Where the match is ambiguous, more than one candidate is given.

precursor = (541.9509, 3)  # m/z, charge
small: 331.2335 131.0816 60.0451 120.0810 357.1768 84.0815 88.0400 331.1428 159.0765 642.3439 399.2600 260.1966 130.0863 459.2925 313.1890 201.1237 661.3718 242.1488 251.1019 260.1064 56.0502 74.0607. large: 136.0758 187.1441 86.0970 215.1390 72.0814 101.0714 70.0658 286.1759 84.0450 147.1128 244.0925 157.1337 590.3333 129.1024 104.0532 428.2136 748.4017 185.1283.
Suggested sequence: TIALQDYASAMQALK (secure)
Mods: none
Elemental formula: C71H118N18O23S
Precursor error: -1.8 ppm
Intensity explained: 89%
Precursor neutral mass: 1622.831 Da
Residues whose order the peaks leave open: T1-I2, Q5-D6, Y7-A8
Ion assignments: [(136.0758, "Y immonium"), (187.1441, "a2"), (86.0970, "L/I immonium"), (215.1390, "b2"), (101.0714, "Q immonium"), (286.1759, "b3"), (84.0450, "Q-17 immonium"), (147.1128, "y1"), (244.0925, "int. QD"), (157.1337, "int. IA-28"), (590.3333, "y5"), (129.1024, "y1-18"), (104.0532, "M immonium"), (428.2136, "int. ALQD"), (748.4017, "y7"), (185.1283, "int. IA"), (331.2335, "y3"), (131.0816, "int. AS-28"), (60.0451, "S immonium"), (357.1768, "int. LQD"), (84.0815, "K-17 immonium"), (88.0400, "D immonium"), (331.1428, "int. AMQ"), (159.0765, "int. AS"), (642.3439, "b6"), (399.2600, "b4"), (260.1966, "y2"), (130.0863, "y1-17"), (459.2925, "y4"), (313.1890, "int. ALQ"), (661.3718, "y6"), (242.1488, "int. LQ"), (260.1064, "int. MQ"), (74.0607, "y1^2")]

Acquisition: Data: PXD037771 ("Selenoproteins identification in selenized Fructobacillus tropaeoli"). Source organism: Fructobacillus tropaeoli. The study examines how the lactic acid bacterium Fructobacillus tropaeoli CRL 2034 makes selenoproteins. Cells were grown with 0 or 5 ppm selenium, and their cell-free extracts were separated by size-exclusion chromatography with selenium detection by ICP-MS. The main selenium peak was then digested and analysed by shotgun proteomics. The sample: strain: CRL 2034; material: cell-free extract; medium: MRSf; time: 24 h growth; extract: size-exclusion chromatography selenium peak fraction, trypsin digest. Digestion was done with trypsin. Fragmentation: HCD; instrument: Q Exactive HF.